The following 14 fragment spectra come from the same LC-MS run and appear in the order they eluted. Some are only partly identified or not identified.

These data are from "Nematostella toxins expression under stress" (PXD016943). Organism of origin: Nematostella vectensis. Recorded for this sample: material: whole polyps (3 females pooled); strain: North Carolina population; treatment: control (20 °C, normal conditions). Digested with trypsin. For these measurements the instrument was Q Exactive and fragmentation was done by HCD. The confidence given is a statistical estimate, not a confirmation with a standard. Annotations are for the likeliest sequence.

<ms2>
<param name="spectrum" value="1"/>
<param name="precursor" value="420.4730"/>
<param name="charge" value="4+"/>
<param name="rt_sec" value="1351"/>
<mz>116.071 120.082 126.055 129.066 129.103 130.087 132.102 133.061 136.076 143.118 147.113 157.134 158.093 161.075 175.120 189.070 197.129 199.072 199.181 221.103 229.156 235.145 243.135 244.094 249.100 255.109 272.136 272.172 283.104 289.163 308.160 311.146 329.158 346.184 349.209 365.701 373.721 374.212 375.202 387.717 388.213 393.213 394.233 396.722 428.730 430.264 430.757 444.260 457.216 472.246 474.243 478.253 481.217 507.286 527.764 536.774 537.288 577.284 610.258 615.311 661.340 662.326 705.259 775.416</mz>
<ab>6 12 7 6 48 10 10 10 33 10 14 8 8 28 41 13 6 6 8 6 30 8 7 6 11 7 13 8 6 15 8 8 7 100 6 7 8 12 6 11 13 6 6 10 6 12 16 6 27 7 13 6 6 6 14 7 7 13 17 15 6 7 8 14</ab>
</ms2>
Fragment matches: {"y1+ +R": 175.120, "y2+ +N": 289.163, "y3+ +G": 346.184, "y4+ +Q": 474.243, "b7++": 396.722, "y1-NH3+": 158.093, "y2-NH3+": 272.136, "y3-NH3+": 329.158, "y4-NH3+": 457.216, "b2-NH3+": 249.100, "b6-H2O+": 661.340, "b6-NH3+": 662.326, "b7-NH3+": 775.416, "b7-H2O++": 387.717, "b7-NH3++": 388.213, "b8-H2O++": 444.260, "b10-NH3++": 537.288}
Call: QHGKVEIIANDQGNR
Certainty: 0.90
Next best: none close
Precursor error: +4.9 ppm
Observed mass: 1677.863 Da
Order taken from the database: Q1-I7, I8-D11

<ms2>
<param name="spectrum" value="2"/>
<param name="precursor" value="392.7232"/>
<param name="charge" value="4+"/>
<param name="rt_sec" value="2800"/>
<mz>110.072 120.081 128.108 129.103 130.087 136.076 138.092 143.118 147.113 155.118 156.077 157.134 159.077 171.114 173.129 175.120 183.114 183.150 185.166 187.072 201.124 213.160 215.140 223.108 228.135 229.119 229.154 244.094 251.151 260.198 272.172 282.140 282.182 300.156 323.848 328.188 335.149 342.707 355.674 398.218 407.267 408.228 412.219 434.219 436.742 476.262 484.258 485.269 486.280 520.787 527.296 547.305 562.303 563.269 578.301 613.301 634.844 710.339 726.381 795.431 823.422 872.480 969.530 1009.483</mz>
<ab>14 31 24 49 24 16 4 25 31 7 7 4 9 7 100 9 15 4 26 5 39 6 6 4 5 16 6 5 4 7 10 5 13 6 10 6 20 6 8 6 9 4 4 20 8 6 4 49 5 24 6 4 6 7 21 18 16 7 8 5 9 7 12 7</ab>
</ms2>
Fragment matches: {"y1+ +K": 147.113, "y2+ +I": 260.198, "y3+ +F": 407.267, "y6++ +HRD": 408.228, "y7+ +G": 872.480, "y7++": 436.742, "y8+ +P": 969.530, "y8++": 485.269, "y8+++": 323.848, "y9++ +A": 520.787, "y10++ +D": 578.301, "y11++ +I": 634.844, "b2+ +VT": 201.124, "y1-H2O+": 129.103, "y1-NH3+": 130.087, "y8-H2O++": 476.262, "y13-NH3++": 726.381, "b2-H2O+": 183.114, "b3-H2O+": 282.182, "a2+": 173.129, "internal DA-CO": 159.077, "internal VI-CO": 185.166, "internal DA": 187.072, "internal VI": 213.160, "internal ID": 229.119, "internal IDA": 300.156, "internal VID": 328.188, "internal PGHRD": 563.269, "internal PGHRDF": 710.339, "imm(H)": 110.072, "imm(F)": 120.081}
Call: VTVIDAPGHRDFIK
Certainty: 0.99
Next best: none close
Precursor error: +7.6 ppm
Observed mass: 1566.864 Da
Order taken from the database: V1-T2, H9-D11

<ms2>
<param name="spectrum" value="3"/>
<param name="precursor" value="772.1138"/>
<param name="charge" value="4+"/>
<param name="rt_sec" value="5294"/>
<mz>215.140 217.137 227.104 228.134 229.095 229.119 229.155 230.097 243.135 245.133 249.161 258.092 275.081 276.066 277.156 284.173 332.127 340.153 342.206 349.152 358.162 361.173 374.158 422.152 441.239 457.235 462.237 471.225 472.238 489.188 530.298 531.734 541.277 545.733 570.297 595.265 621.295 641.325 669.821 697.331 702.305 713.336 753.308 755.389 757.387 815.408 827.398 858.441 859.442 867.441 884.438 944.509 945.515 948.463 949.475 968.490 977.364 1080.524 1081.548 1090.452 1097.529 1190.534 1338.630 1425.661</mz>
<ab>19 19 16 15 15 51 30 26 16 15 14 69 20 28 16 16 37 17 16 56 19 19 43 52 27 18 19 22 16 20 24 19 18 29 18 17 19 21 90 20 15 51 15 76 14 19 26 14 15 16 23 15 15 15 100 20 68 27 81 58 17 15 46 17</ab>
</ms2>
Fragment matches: {"y2+ +HK": 284.173, "y6+": 755.389, "y9+ +PTQ": 1081.548, "y9++": 541.277, "y10++ +C[Carbamidomethyl]": 621.295, "y11+ +P": 1338.630, "y11++": 669.821, "y12+ +S": 1425.661, "y12++": 713.336, "y14++ +DI": 827.398, "y16++ +EL": 948.463, "b2+ +DC[Carbamidomethyl]": 276.066, "b10+": 977.364, "b10++": 489.188, "b11+ +I": 1090.452, "b11++": 545.733, "b12++ +V": 595.265, "internal ELD-H2O": 340.153, "internal EIV": 342.206, "internal ELD": 358.162, "internal VELD": 457.235}
Call: DC[Carbamidomethyl]SGGKGEGEIVELDISPC[Carbamidomethyl]PTQPC[Carbamidomethyl]TLHK isolated at M+1
Certainty: 0.90
Next best: none close
Observed mass: 3084.426 Da (M+1 peak)
Order taken from the database: D1-C2, S3-E10, E13-L14, D15-I16, P20-Q22, P23-L26, H27-K28

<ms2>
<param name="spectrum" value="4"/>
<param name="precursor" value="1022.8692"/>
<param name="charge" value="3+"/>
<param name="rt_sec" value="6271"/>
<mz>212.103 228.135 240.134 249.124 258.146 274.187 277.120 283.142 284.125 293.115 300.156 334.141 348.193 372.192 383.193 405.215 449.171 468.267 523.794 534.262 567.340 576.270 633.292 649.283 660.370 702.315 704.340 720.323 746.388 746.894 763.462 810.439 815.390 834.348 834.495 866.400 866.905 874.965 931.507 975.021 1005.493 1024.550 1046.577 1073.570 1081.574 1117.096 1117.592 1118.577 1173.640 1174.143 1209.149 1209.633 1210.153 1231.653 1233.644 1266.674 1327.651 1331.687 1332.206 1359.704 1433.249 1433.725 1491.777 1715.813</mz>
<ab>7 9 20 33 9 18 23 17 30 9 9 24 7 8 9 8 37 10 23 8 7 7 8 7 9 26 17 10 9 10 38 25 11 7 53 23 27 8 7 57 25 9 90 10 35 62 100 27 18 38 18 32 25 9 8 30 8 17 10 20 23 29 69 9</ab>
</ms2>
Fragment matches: {"y2+ +VR": 274.187, "y4+ +GH": 468.267, "y5+ +V": 567.340, "y7+ +PV": 763.462, "y8+ +A": 834.495, "y10+ +PD": 1046.577, "y10++": 523.794, "y12+ +GQ": 1231.653, "y14+ +PY": 1491.777, "y14++": 746.388, "y15++ +K": 810.439, "y16++ +E": 874.965, "y17++ +I": 931.507, "y18++ +S": 975.021, "y19++ +V": 1024.550, "y20++ +N": 1081.574, "y21++ +A": 1117.096, "y22++ +L": 1173.640, "y23++ +A": 1209.149, "y24++ +D": 1266.674, "y26++ +GE": 1359.704, "y27++ +F": 1433.249, "b3+ +SIF": 348.193, "b4+ +G": 405.215, "b5+ +E": 534.262, "b6+ +D": 649.283, "b7+ +A": 720.323, "b7-H2O+": 702.315, "b8-H2O+": 815.390, "internal EK-H2O": 240.134, "internal EK": 258.146, "internal GQP": 283.142, "internal PDA": 284.125, "internal DAL": 300.156, "internal FGE": 334.141, "internal ANVS": 372.192, "internal DAPV": 383.193, "internal FGED": 449.171, "y14++ isotope": 746.894, "y21++ isotope": 1117.592, "y22++ isotope": 1174.143}
Call: SIFGEDALANVSIEKPYGQPDAPVVGHVR isolated at M+1
Certainty: 0.99
Next best: none close
Observed mass: 3065.586 Da (M+1 peak)
Order taken from the database: S1-I2, P16-Y17, G18-Q19, P20-D21, P23-V24, G26-H27, V28-R29

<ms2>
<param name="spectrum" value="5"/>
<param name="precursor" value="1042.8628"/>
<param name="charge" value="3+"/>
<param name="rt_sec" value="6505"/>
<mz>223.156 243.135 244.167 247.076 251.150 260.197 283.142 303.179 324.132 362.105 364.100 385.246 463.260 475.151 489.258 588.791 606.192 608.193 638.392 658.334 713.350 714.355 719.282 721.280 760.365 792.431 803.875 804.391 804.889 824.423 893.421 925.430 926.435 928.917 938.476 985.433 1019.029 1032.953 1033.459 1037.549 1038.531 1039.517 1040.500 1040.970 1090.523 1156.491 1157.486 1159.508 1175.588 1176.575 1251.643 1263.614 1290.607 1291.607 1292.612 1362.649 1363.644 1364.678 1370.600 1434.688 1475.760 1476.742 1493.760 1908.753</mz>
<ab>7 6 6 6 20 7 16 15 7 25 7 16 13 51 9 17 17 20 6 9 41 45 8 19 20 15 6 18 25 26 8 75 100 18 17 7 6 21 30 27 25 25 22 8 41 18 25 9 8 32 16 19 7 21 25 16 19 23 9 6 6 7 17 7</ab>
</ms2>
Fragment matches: {"y8+": 824.423, "y9+ +N": 938.476, "y10+ +V": 1037.549, "y12+ +DV": 1251.643, "y14+ +EI": 1493.760, "b6+": 714.355, "b10+": 1090.523, "b14++": 760.365, "y14-H2O+": 1475.760, "y14-NH3+": 1476.742}
Call: KQNLDDAYAAPANFLEIDVVNPETHGVGK isolated at M+1
Certainty: 0.70
Next best: KQNLDDAYAAPAN[Deamidated]FLEIDVVNPETHGVGK (0.15)
The 1 Da shift has two readings: isotope or deamidation.
Observed mass: 3125.567 Da (M+1 peak)

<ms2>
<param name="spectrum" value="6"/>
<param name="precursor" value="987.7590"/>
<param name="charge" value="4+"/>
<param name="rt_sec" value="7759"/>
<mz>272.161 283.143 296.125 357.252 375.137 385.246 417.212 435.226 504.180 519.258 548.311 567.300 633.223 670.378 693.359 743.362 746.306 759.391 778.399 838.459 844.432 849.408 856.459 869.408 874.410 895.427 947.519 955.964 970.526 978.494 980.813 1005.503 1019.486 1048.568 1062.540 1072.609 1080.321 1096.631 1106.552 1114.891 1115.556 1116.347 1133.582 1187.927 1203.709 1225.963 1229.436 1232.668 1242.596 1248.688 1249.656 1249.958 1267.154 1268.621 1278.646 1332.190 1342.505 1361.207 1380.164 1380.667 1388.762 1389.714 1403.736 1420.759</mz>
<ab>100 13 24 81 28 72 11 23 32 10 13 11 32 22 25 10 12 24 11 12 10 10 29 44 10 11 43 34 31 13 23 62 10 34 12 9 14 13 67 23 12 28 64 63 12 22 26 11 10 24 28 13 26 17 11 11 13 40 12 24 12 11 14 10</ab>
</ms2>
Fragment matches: {"y8+": 849.408, "y10+ +GV": 1005.503, "y11+ +K": 1133.582, "y11++": 567.300, "y12+ +V": 1232.668, "y14+ +GV": 1388.762, "y15++ +E": 759.391, "y18++ +YDD": 955.964, "y24++": 1267.154, "y33+++": 1187.927, "b3+ +LSA": 272.161, "b4+ +I": 385.246, "b5+ +Y": 548.311, "a4+": 357.252, "internal SAIY": 435.226}
Call: LSAIYGGTYMLDKPIEAIVYDDEGVVKGVTSQGETAR isolated at M+2
Certainty: 0.90
Next best: none close
Observed mass: 3947.007 Da (M+2 peak)
Order taken from the database: L1-A3, G6-K13, P14-V19, Y20-D22, G24-V25, G28-V29, T30-R37

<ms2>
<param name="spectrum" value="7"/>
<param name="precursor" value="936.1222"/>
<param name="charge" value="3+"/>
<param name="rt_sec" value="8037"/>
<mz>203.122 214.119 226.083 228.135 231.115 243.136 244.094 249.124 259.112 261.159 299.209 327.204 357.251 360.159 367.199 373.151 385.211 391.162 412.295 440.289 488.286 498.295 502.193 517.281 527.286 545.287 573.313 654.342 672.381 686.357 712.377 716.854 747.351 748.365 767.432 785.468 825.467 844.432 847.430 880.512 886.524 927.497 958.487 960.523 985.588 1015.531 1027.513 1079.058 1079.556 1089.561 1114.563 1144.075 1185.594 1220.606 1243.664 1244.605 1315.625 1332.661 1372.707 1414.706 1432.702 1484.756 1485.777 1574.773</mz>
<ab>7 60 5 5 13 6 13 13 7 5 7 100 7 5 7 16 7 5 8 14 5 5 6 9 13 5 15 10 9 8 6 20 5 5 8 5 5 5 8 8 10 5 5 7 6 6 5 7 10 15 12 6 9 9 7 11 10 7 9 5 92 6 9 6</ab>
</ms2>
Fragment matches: {"y2+ +NK": 261.159, "y4+ +VQ": 488.286, "y6+ +SH": 712.377, "y7+ +L": 825.467, "y9+ +SD": 1027.513, "y10+ +S": 1114.563, "y11+ +A": 1185.594, "y12+ +F": 1332.661, "y14+ +NQ": 1574.773, "y15++ +L": 844.432, "y17++ +EV": 958.487, "y20++ +GAL": 1079.058, "b3+ +EFN": 391.162, "y12-NH3+": 1315.625, "b2-H2O+": 259.112, "b3-H2O+": 373.151, "b4-H2O+": 502.193, "a2+": 249.124, "y20++ isotope": 1079.556}
Call: EFNEEGALEVLNQFASSDLSHVQNK isolated at M+1
Certainty: 0.98
Next best: none close
Observed mass: 2805.345 Da (M+1 peak)
Order taken from the database: E1-N3, G6-L8, E9-V10, N12-Q13, S17-D18, S20-H21, V22-Q23, N24-K25

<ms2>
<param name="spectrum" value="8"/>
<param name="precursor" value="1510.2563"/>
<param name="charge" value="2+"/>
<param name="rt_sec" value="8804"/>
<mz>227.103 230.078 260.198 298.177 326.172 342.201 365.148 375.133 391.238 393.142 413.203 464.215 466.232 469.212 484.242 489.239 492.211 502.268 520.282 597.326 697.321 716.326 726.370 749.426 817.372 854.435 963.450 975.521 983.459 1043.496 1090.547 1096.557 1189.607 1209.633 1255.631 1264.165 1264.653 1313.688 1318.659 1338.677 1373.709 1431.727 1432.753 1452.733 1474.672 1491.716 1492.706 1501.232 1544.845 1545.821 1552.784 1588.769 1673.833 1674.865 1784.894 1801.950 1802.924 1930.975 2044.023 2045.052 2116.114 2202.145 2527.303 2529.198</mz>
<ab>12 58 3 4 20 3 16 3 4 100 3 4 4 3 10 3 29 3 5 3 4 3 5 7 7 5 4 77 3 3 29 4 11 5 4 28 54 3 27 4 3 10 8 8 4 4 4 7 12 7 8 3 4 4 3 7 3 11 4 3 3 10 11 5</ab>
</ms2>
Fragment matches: {"y2+ +LK": 260.198, "y3+ +M": 391.238, "y4+ +E": 520.282, "y6+ +TK": 749.426, "y8+ +PE": 975.521, "y9+ +D": 1090.547, "y10+ +V": 1189.607, "y11+ +E": 1318.659, "y12+ +I": 1431.727, "y13+ +L": 1544.845, "y15+ +QE": 1801.950, "y16+ +E": 1930.975, "y19+ +SAL": 2202.145, "y22+ +PEV": 2527.303, "y22++": 1264.165, "y23++ +V": 1313.688, "b2+ +DN": 230.078, "b3+ +Y": 393.142, "b4+ +V": 492.211, "b7+ +PEV": 817.372, "b13+": 1474.672, "y4-H2O+": 502.268, "y15-NH3+": 1784.894, "y22-NH3++": 1255.631, "b3-H2O+": 375.133, "a3+": 365.148, "a4+": 464.215, "prec-NH3++": 1501.232, "internal PE": 227.103, "internal VPE": 326.172, "internal IEV": 342.201, "internal PEVS": 413.203, "internal PEVSA": 484.242, "internal YVPE": 489.239, "internal PEVSAL": 597.326, "internal PETKEM": 716.326}
Call: DNYVPEVSALEQELIEVDPETKEMLK isolated at M+1
Certainty: 0.99
Next best: none close
Observed mass: 3018.498 Da (M+1 peak)
Order taken from the database: D1-N2, P5-V7, S8-L10, Q12-E13, P19-E20, T21-K22, L25-K26

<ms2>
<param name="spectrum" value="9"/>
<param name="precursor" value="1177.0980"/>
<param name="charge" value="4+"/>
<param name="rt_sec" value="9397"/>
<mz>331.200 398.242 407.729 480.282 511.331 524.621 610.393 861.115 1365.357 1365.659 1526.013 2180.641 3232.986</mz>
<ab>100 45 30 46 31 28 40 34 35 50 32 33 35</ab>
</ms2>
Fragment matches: {"y3+ +PSK": 331.200, "b4+": 398.242, "b5+ +L": 511.331, "b6+ +V": 610.393}
Call: IGNLLVPNDNYC[Carbamidomethyl]KLEDFIQPVLDKMLEEQQNEGINWTPSK isolated at M+3
Certainty: 0.50
Next best: none close
Observed mass: 4704.363 Da (M+3 peak)

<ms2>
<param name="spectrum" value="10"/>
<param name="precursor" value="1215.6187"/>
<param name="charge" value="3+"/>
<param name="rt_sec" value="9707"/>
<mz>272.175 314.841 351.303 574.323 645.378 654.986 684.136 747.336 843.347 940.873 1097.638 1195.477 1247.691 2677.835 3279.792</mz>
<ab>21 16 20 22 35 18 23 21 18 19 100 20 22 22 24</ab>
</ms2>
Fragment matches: {"y2+ +PR": 272.175, "y5+ +PLY": 645.378, "y9+": 1097.638, "y22++": 1247.691}
Call: GNQGTVSTEDC[Carbamidomethyl]TPPLQVFGSDELLPLLEPLYPR isolated at M+2
Certainty: 0.55
Next best: none close
Observed mass: 3643.834 Da (M+2 peak)

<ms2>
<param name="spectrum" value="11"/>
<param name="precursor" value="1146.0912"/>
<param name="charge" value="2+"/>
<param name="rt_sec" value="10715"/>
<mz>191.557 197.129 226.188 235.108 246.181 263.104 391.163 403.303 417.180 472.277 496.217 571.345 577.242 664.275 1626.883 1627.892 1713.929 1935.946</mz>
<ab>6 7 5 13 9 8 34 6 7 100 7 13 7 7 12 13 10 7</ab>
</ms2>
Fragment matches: {"y2+ +VK": 246.181, "y4+ +PE": 472.277, "y5+ +V": 571.345, "y14+": 1626.883, "y15+ +S": 1713.929, "b2+ +DF": 263.104, "b3+ +Q": 391.163, "b4+ +W": 577.242, "b5+ +S": 664.275, "a2+": 235.108, "internal PV": 197.129, "y14+ isotope": 1627.892}
Call: DFQWSPVDNIIAFWVPEVK isolated at M+1
Certainty: 0.90
Next best: none close
Observed mass: 2290.168 Da (M+1 peak)
Order taken from the database: D1-F2, P6-W14, P16-E17, V18-K19

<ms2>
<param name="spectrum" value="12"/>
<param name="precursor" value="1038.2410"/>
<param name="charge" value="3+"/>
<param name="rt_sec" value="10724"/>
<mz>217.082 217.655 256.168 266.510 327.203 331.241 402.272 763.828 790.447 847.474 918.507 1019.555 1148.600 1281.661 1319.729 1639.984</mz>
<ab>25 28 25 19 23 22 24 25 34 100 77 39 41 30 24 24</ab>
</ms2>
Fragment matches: {"y4+": 402.272, "y8+": 790.447, "y9+ +G": 847.474, "y10+ +A": 918.507, "y11+ +T": 1019.555, "y12+ +E": 1148.600, "b2+ +SE": 217.082, "b12-NH3+": 1281.661, "internal AAI": 256.168}
Call: SEATQDLLLLDVAPLTLGLETAGGVMTAAIK isolated at M+1
Certainty: 0.60
Next best: none close
Observed mass: 3111.701 Da (M+1 peak)

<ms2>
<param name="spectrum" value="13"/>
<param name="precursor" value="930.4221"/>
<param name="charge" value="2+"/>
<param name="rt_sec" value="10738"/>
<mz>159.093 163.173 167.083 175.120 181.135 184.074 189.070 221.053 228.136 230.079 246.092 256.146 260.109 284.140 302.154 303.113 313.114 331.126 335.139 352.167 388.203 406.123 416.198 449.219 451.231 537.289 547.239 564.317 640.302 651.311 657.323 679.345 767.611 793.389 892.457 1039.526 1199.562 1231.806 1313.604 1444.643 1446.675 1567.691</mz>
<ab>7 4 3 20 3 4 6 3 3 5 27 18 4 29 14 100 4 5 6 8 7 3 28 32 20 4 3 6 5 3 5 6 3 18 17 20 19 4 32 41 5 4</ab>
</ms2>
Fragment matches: {"y1+ +R": 175.120, "y3+ +FE": 451.231, "y4+ +I": 564.317, "y5+ +D": 679.345, "y6+ +N": 793.389, "y7+ +V": 892.457, "y8+ +F": 1039.526, "y9+ +C[Carbamidomethyl]": 1199.562, "y10+ +N": 1313.604, "y11+ +M": 1444.643, "b2+ +[Carbamyl]-AM": 246.092, "b3+ +G": 303.113, "b4+ +I": 416.198, "b5+ +M": 547.239, "a4+": 388.203, "internal MG": 189.070, "internal ND": 230.079, "internal MGI": 302.154, "internal MNC[Carbamidomethyl]": 406.123}
Call: [Carbamyl]-AMGIMNC[Carbamidomethyl]FVNDIFER
Certainty: 0.90
Next best: none close
Precursor error: +7.1 ppm
Observed mass: 1858.830 Da
Order taken from the database: A1-M2, F13-E14

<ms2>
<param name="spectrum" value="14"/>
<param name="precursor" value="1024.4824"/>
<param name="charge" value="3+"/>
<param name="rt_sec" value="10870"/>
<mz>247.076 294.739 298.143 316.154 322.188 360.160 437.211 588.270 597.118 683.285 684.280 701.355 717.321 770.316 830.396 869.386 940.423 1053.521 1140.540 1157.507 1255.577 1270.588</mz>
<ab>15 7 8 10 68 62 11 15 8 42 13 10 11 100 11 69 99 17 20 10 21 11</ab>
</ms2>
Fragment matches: {"y2+ +FR": 322.188, "y3+ +D": 437.211, "y5+ +MD": 683.285, "y6+ +S": 770.316, "y7+ +V": 869.386, "y8+ +A": 940.423, "y10+ +SL": 1140.540, "y11+ +D": 1255.577, "b2+ +MD": 247.076, "b3+ +L": 360.160, "b5+ +ID": 588.270, "b6+ +L": 701.355, "b7+ +E": 830.396, "b10-H2O+": 1157.507, "b11-H2O+": 1270.588, "internal LDS-H2O": 298.143, "internal LDS": 316.154}
Call: MDLIDLEDETIDAEVLDSLAVSMDDFR isolated at M+1
Certainty: 0.99
Next best: none close
Observed mass: 3070.425 Da (M+1 peak)
Order taken from the database: M1-D2, I4-D5, D8-L16, S18-L19, M23-D24, F26-R27